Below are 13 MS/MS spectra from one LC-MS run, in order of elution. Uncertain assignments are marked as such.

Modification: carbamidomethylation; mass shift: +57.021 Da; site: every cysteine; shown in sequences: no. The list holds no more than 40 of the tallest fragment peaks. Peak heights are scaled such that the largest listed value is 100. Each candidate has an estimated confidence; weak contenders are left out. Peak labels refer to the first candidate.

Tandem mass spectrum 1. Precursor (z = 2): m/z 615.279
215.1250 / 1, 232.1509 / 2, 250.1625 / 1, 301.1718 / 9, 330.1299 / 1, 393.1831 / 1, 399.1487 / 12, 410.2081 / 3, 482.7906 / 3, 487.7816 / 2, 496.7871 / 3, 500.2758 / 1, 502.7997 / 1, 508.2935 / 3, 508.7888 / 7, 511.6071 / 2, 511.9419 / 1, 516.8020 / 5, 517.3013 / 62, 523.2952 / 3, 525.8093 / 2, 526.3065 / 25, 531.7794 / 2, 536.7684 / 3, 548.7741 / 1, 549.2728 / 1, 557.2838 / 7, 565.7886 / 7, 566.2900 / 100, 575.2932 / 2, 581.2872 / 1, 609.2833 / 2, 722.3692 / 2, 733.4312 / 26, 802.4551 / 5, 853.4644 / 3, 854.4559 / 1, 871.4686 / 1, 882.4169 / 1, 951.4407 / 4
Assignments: 410.21 = y(3) +NDR(+6.02), 523.30 = y(4) +L, 733.43 = y(6) +PL, 531.78 = y(8)^2 +R(+6.02)S(+79.97), 330.13 = b(2) +S(+79.97)R(+6.02), 393.18 = y(3)-NH3, 802.46 = y(7)-H3PO4, 882.42 = y(7)-H2O, 482.79 = y(8)-H3PO4^2, 232.15 = b(2)-H3PO4, 399.15 = b(3)-H3PO4, 609.28 = b(5)-H3PO4, 722.37 = b(6)-H3PO4, 951.44 = b(8)-H3PO4, 566.29 = parent-H3PO4^2
Candidates:
- S(+79.97)R(+6.02)S(+79.97)PLLNDR(+6.02) | confident, 99%
Matched intensity: 52%
Bonds covered: 5 of 8

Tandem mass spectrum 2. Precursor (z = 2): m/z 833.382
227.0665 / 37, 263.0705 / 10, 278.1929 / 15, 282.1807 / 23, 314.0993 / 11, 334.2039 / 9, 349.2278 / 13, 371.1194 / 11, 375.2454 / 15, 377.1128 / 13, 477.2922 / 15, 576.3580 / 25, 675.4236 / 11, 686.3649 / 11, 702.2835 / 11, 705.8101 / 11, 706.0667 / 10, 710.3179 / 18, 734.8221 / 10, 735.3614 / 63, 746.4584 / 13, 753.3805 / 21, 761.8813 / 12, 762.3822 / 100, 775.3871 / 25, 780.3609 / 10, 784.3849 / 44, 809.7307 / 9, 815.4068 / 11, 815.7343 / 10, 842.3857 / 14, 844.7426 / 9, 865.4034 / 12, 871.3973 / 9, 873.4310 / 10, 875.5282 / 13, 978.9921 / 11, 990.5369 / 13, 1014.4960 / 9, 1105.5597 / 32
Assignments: 278.19 = y(2) +PR(+6.02), 349.23 = y(3) +A, 477.29 = y(4) +Q, 576.36 = y(5) +V, 675.42 = y(6) +V, 746.46 = y(7) +A, 990.54 = y(9) +DE, 1105.56 = y(10) +D, 784.38 = parent-H3PO4^2
Candidates:
- TS(+79.97)CK(+4.03)DDEAVVQAPR(+6.02) | tentative, 60%
- T(+79.97)SCK(+4.03)DDEAVVQAPR(+6.02) | tentative, 40%

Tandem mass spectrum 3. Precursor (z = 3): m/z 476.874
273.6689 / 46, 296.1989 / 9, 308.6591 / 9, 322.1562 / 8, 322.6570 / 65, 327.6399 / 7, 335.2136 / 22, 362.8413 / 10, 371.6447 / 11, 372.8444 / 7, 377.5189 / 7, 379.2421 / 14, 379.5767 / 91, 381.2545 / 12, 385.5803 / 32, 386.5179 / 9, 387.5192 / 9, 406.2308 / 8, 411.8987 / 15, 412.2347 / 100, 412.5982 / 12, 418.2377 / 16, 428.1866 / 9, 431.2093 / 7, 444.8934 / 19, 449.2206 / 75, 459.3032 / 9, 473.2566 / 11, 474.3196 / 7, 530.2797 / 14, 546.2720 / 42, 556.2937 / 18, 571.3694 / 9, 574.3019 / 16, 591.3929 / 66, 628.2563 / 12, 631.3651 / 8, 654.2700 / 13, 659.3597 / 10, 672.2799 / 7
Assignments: 335.21 = y(3) +PGR(+6.02), 449.22 = b(4), 546.27 = b(5) +P, 659.36 = b(6) +L, 672.28 = y(6)-H3PO4, 431.21 = b(4)-H2O, 631.37 = a(6)
Candidates:
- R(+6.02)GNDPLTS(+79.97)S(+79.97)PGR(+6.02) | doubtful, 25%
- R(+6.02)GNDPLT(+79.97)SS(+79.97)PGR(+6.02) | doubtful, 25%
- R(+6.02)GNDPLT(+79.97)S(+79.97)SPGR(+6.02) | doubtful, 5%
- none of these | tentative, 45%

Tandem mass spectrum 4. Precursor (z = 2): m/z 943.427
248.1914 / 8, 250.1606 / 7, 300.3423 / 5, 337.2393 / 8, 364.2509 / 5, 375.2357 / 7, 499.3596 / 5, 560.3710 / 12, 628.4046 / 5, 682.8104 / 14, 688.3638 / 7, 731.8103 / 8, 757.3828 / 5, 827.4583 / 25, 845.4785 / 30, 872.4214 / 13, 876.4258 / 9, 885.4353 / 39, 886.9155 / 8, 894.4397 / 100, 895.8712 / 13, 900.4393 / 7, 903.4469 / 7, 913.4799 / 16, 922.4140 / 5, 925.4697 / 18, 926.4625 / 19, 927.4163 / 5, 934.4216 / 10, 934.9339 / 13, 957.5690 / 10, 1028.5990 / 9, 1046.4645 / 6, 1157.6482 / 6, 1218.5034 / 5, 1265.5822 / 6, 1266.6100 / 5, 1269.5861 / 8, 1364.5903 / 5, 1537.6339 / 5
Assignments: nothing assigned
Candidates: no reliable match

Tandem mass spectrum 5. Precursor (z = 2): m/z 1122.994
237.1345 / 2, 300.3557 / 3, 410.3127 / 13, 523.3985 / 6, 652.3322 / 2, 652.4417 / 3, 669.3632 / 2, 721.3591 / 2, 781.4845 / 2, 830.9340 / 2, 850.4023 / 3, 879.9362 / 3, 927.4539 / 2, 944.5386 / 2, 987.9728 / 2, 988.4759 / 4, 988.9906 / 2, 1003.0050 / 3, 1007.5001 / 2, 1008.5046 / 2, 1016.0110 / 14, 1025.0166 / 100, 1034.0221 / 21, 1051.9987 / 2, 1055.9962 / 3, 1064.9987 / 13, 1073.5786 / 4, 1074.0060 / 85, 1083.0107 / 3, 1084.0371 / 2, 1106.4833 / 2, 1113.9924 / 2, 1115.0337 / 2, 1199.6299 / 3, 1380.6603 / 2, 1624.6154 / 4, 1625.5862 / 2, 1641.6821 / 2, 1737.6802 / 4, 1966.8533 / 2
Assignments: 410.31 = y(3) +PK(+4.03)R(+6.02), 523.40 = y(4) +I, 652.44 = y(5) +E, 781.48 = y(6) +E, 944.54 = y(7) +Y, 1073.58 = y(8) +E, 652.33 = b(6), 1199.63 = y(10)-H3PO4, 879.94 = y(14)-H3PO4^2, 987.97 = y(16)-H3PO4^2, 721.36 = b(7)-H3PO4, 850.40 = b(8)-H3PO4, 1624.62 = b(14)-H3PO4, 1737.68 = b(15)-H3PO4, 1966.85 = b(17)-H3PO4, 1074.01 = parent-H3PO4^2, 1113.99 = parent-H2O^2, 988.48 = y(16)-H3PO4^2 13C
Candidates:
- TASETR(+6.02)S(+79.97)EGS(+79.97)EYEEIPK(+4.03)R(+6.02) | fairly confident, 85%
- TASET(+79.97)R(+6.02)SEGS(+79.97)EYEEIPK(+4.03)R(+6.02) | doubtful, 5%
Matched intensity: 44%
Bonds covered: 7 of 17

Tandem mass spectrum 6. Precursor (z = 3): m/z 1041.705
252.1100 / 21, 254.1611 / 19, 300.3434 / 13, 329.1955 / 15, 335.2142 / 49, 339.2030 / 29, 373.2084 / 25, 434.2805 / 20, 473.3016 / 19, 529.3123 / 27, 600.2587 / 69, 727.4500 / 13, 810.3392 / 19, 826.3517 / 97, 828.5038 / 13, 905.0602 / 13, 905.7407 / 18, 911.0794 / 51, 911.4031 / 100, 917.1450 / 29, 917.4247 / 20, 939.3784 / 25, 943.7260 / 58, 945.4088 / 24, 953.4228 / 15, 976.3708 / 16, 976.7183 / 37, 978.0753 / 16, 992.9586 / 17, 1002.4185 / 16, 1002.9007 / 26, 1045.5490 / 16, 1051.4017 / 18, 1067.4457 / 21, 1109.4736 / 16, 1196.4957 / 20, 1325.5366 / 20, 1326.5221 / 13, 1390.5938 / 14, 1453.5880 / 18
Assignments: 373.21 = y(3) +PEK, 529.31 = y(4) +R, 727.45 = y(6) +VV, 828.50 = y(7) +T, 1045.55 = y(9) +GC, 254.16 = b(2) +RP, 600.26 = b(5) +ACD, 826.35 = b(7) +PE, 1109.47 = b(10) +PGE
Candidates:
- RPACDPEPGES(+79.97)GS(+79.97)S(+79.97)S(+79.97)DEGCTVVRPEK | leaning, 70%
- none of these | doubtful, 30%

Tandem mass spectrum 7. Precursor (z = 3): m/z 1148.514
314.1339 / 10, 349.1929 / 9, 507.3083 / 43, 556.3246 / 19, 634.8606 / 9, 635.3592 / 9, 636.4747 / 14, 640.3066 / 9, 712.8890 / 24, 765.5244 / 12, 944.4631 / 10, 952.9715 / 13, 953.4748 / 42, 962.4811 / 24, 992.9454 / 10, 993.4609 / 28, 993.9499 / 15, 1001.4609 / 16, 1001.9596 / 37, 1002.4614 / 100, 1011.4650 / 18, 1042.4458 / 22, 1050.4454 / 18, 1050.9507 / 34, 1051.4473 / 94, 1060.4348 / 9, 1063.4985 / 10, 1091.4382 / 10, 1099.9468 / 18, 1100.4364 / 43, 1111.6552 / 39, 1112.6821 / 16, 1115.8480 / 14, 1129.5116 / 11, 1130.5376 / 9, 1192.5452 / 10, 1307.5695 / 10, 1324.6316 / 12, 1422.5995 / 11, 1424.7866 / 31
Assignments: 1111.66 = y(11), 556.32 = y(11)^2, 1424.79 = y(14) +PTD, 712.89 = y(14)^2, 1129.51 = y(30)^3, 349.19 = b(3) +GER(+6.02), 1063.50 = b(9), 1192.55 = b(10) +E, 1307.57 = b(11) +D, 1060.43 = b(19)-H3PO4^2, 1100.44 = b(19)-H2O^2, 1115.85 = parent-H3PO4^3, 314.13 = int. PTD
Candidates:
- GER(+6.02)PTMQEQEDSEEGET(+79.97)PTDPSAAHDGIVIK(+4.03) | doubtful, 35%
- GER(+6.02)PTMQEQEDS(+79.97)EEGETPTDPSAAHDGIVIK(+4.03) | doubtful, 25%
- none of these | tentative, 40%

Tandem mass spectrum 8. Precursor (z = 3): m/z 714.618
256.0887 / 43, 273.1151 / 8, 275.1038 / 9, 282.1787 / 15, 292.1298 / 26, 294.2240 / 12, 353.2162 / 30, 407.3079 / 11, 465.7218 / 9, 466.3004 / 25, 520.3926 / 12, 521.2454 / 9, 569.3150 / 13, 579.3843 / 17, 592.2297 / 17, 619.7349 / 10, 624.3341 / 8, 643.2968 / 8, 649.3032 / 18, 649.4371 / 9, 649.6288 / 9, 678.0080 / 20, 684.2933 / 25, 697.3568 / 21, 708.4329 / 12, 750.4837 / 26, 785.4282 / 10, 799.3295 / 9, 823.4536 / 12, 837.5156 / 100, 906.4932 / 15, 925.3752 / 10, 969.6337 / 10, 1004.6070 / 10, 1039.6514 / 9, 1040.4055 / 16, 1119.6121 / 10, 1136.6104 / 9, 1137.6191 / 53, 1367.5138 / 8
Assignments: 282.18 = y(2) +MK(+4.03), 353.22 = y(3) +A, 466.30 = y(4) +I, 579.38 = y(5) +I, 708.43 = y(6) +E, 823.45 = y(7) +D, 521.25 = b(4), 799.33 = b(6) +YD, 906.49 = y(8)-H3PO4, 925.38 = b(8)-H3PO4, 1040.41 = b(9)-H3PO4
Candidates:
- NDR(+6.02)EYDS(+79.97)GDT(+79.97)DEIIAMK(+4.03) | confident, 99%
Matched intensity: 24%
Bonds covered: 8 of 16

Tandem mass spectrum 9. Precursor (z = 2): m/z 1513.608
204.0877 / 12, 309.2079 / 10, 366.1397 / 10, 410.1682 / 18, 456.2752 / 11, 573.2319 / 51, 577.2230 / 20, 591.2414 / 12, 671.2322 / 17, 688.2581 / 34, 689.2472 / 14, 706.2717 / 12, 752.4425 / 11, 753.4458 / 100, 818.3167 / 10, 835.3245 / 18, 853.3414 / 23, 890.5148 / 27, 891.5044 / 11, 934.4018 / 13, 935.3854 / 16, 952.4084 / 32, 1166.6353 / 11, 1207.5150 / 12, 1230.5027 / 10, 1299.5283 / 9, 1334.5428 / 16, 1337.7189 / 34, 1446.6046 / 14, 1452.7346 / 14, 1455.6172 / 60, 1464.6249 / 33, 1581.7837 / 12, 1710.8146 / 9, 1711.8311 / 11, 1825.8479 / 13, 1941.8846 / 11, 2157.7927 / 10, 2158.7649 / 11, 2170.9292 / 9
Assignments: 309.21 = y(3) +ASK(+4.03), 456.28 = y(4) +F, 753.45 = y(7) +PSL, 890.51 = y(8) +H, 1166.64 = y(10) +YL, 1337.72 = y(12) +GN, 1452.73 = y(13) +D, 1581.78 = y(14) +E, 1710.81 = y(15) +E, 1825.85 = y(16) +D, 2170.93 = y(19) +DDD, 1207.52 = y(21)^2 +NE, 1299.53 = y(23)-H3PO4^2, 1464.62 = parent-H3PO4^2, 1711.83 = y(15) 13C
Candidates:
- SGVSS(+79.97)DNEDDDDEEDGNYLHPSLFASK(+4.03) | tentative, 50%
- S(+79.97)GVSSDNEDDDDEEDGNYLHPSLFASK(+4.03) | doubtful, 25%
- SGVS(+79.97)SDNEDDDDEEDGNYLHPSLFASK(+4.03) | doubtful, 20%

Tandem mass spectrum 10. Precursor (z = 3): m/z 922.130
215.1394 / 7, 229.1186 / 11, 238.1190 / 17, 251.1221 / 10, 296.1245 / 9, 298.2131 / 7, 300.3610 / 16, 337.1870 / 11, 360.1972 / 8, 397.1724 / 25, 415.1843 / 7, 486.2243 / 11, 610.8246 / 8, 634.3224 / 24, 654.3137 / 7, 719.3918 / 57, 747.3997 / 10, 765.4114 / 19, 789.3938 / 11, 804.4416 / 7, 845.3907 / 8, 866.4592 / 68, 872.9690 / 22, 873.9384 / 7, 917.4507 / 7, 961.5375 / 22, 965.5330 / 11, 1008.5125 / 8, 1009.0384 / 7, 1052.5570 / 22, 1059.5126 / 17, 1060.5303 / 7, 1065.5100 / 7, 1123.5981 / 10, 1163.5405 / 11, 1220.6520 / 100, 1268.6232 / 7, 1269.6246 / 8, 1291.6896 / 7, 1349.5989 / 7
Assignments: 719.39 = y(7), 360.20 = y(7)^2, 866.46 = y(8) +F, 965.53 = y(9) +V, 1052.56 = y(10) +S, 1123.60 = y(11) +A, 1220.65 = y(12) +P, 610.82 = y(12)^2, 1291.69 = y(13) +A, 1268.62 = y(25)^2, 229.12 = b(2) +VE, 1059.51 = b(10), 765.41 = b(8)-H3PO4, 845.39 = b(8)-H2O, 961.54 = b(10)-H3PO4, 415.18 = int. PSET
Candidates:
- VEVVS(+79.97)PATPVPSETAPASVFPQNGAAR(+6.02) | leaning, 80%
- VEVVSPAT(+79.97)PVPSETAPASVFPQNGAAR(+6.02) | doubtful, 10%

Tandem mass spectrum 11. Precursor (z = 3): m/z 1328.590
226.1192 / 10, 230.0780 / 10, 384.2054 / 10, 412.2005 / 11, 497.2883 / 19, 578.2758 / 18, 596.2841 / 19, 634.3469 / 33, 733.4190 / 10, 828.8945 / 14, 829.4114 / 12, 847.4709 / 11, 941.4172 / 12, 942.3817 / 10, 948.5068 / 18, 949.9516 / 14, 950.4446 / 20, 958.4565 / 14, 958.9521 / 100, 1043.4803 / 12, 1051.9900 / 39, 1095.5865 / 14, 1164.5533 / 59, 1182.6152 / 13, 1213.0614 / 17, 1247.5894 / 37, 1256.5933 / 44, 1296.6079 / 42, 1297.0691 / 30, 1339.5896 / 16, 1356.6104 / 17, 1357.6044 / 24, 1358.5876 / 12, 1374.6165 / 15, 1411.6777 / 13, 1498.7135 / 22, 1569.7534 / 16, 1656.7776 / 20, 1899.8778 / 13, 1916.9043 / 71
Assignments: 497.29 = y(5), 634.35 = y(6) +H, 733.42 = y(7) +V, 847.47 = y(8) +N, 948.51 = y(9) +T, 1095.59 = y(10) +F, 1182.62 = y(11) +S, 1411.68 = y(13) +DN, 1498.71 = y(14) +S, 1569.75 = y(15) +A, 1656.78 = y(16) +S, 828.89 = y(16)^2, 1916.90 = y(18) +PY, 958.95 = y(18)^2, 1051.99 = y(19)^2 +W, 1164.55 = y(22)^2 +PGA, 1256.59 = y(24)^2 +PS, 230.08 = b(2) +DN, 1899.88 = y(18)-NH3, 949.95 = y(18)-H2O^2, 950.44 = y(18)-NH3^2, 1043.48 = y(19)-NH3^2, 1247.59 = y(24)-H2O^2, 1374.62 = b(14)-H3PO4, 226.12 = int. PGA, 412.20 = int. PGAW, 596.28 = int. PSPGAW
Candidates:
- DNTTGS(+79.97)NSSLNTSLPSPGAWPYSASDNSFTNVHSTSAK(+4.03) | doubtful, 15%
- DNTT(+79.97)GSNSSLNTSLPSPGAWPYSASDNSFTNVHSTSAK(+4.03) | doubtful, 15%
- DNTTGSNSS(+79.97)LNTSLPSPGAWPYSASDNSFTNVHSTSAK(+4.03) | doubtful, 10%
- DNTTGSNS(+79.97)SLNTSLPSPGAWPYSASDNSFTNVHSTSAK(+4.03) | doubtful, 10%
- none of these | tentative, 50%

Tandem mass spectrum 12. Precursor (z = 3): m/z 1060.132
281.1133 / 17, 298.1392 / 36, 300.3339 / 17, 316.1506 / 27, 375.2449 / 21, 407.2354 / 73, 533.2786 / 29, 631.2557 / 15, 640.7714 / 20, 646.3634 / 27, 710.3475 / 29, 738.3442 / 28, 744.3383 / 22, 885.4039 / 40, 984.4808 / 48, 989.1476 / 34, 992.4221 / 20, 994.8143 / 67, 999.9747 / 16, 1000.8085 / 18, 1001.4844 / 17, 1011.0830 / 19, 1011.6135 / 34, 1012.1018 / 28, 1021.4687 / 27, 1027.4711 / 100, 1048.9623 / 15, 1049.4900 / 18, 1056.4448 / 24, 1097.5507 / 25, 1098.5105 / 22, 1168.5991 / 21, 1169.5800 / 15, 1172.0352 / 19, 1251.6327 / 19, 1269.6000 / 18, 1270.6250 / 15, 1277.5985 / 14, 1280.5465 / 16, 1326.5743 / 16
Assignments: 407.24 = y(3) +PER(+6.02), 631.26 = y(5) +GS(+79.97), 744.34 = y(6) +L, 316.15 = b(3) +DSL, 738.34 = b(7), 885.40 = b(8) +F, 984.48 = b(9) +V, 1168.60 = b(11) +LA, 533.28 = y(5)-H3PO4, 646.36 = y(6)-H3PO4, 1056.44 = y(9)-H3PO4, 1280.55 = y(11)-H3PO4, 640.77 = y(11)-H3PO4^2, 992.42 = y(18)-H3PO4^2, 1048.96 = y(19)-H3PO4^2, 1098.51 = y(20)-H3PO4^2, 1172.04 = y(21)-H3PO4^2, 298.14 = b(3)-H2O, 1251.63 = b(12)-H2O, 710.35 = a(7), 1027.47 = parent-H3PO4^3
Candidates:
- DSLLDGHFVLATLSDTDSHS(+79.97)QDLGS(+79.97)PER(+6.02) | leaning, 80%
- DSLLDGHFVLATLSDTDS(+79.97)HSQDLGS(+79.97)PER(+6.02) | doubtful, 5%

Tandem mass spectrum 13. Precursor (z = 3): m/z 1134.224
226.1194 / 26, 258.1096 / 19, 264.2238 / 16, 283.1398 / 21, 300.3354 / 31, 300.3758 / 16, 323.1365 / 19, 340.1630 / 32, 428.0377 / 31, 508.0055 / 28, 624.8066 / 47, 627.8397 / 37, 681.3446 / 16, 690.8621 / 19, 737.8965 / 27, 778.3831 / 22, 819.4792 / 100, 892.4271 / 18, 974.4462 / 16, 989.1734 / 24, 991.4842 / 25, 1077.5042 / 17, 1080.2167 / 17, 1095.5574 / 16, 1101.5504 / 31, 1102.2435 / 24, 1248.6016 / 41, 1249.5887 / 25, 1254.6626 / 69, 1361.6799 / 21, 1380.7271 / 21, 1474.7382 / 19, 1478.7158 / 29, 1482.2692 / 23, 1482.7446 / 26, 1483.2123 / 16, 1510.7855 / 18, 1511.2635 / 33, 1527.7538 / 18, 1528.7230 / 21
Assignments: 264.22 = y(2) +LK(+4.03), 819.48 = y(7), 1254.66 = y(11), 627.84 = y(11)^2, 1482.74 = y(28)^2, 283.14 = b(3) +GPQ, 340.16 = b(4) +G, 778.38 = b(10), 892.43 = b(11) +N, 991.48 = b(12) +V, 1248.60 = b(14) +QE, 1361.68 = b(15) +I, 1474.74 = b(16) +L, 1380.73 = y(13)-H3PO4, 690.86 = y(13)-H3PO4^2, 1527.75 = y(14)-H3PO4, 1482.27 = y(29)-H3PO4^2, 1510.79 = y(30)-H3PO4^2, 323.14 = b(4)-NH3, 1101.55 = parent-H3PO4^3, 226.12 = int. PQ, 258.11 = int. QE
Candidates:
- GPQGPGGGGINVQEILTSIM(+15.99)GS(+79.97)PNSHPSEELLK(+4.03) | fairly confident, 85%
- none of these | doubtful, 15%
Matched intensity: 60%
Bonds covered: 12 of 32

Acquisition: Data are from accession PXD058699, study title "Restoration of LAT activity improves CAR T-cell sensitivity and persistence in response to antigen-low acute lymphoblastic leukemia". Species of origin: Homo sapiens. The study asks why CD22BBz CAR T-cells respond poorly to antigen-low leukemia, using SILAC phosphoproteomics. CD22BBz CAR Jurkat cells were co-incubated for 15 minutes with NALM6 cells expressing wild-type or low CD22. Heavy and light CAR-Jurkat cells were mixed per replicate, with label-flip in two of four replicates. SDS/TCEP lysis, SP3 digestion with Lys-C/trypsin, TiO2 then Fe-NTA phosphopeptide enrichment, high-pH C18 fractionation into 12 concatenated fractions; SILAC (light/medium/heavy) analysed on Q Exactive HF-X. Sample details: strain: Jurkat (CD22BBz CAR clone) co-incubated with NALM6; material: cells; time: 15 min co-incubation; extract: phosphopeptides (TiO2 and Fe-NTA enrichment); fraction: high pH fraction 6. enzyme=trypsin. For these measurements the instrument was Q Exactive HF-X and fragmentation was done by HCD.